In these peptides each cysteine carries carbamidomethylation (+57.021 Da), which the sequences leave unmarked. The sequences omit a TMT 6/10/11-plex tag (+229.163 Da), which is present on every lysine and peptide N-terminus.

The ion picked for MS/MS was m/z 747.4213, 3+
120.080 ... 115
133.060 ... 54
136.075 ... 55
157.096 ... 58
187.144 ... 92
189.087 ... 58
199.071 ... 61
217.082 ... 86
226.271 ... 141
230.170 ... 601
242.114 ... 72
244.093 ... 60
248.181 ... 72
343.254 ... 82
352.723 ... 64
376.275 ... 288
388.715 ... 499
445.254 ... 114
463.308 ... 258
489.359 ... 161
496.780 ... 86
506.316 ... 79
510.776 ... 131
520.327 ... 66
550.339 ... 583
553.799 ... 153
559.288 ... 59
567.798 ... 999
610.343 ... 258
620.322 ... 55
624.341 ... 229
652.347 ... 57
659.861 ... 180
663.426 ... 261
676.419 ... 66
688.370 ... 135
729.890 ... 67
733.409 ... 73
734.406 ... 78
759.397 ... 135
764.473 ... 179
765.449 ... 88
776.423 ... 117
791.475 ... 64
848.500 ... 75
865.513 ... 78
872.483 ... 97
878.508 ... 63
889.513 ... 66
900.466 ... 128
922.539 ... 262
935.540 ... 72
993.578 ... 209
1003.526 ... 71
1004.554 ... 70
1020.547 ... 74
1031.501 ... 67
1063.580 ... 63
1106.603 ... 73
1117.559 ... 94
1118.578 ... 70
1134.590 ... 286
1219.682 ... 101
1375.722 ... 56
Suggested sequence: FRQDLMNIAGTTLSSK (0.99)
Mods: only the fixed ones
Calculated monoisotopic mass: 2239.2400 Da
Error: +0.9 ppm
Intensity explained: 68%
Bonds covered: 12 of 15
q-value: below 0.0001
Organism: Homo sapiens
Observed mass: 2239.242 Da
Order not shown by the fragments: F1-D4
Matched peaks: 376.28 [y1 +K], 463.31 [y2 +S], 550.34 [y3 +S], 663.43 [y4 +L], 764.47 [y5 +T], 865.51 [y6 +T], 922.54 [y7 +G], 993.58 [y8 +A], 776.42 [b4], 388.72 [b4^2+], 889.51 [b5 +L], 445.25 [b5^2+], 1020.55 [b6 +M], 510.78 [b6^2+], 1134.59 [b7 +N], 567.80 [b7^2+], 624.34 [b8^2+ +I], 659.86 [b9^2+ +A], 1375.72 [b10 +G], 688.37 [b10^2+], 759.40 [b4-NH3], 872.48 [b5-NH3], 1003.53 [b6-NH3], 1117.56 [b7-NH3], 559.29 [b7-NH3^2+], 729.89 [b11-H2O^2+], 244.09 [internal QD], 120.08 [imm F], 230.17 [cleaved tag]

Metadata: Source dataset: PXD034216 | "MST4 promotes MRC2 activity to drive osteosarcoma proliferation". The sample comes from Homo sapiens. Experimental condition: strain: SaOS-2; material: osteosarcoma cells; tmt mix: MST4 overexpression and empty vector control, three replicates each. Proteolysis: trypsin. Fragmentation was carried out by HCD, with Orbitrap Fusion as the instrument.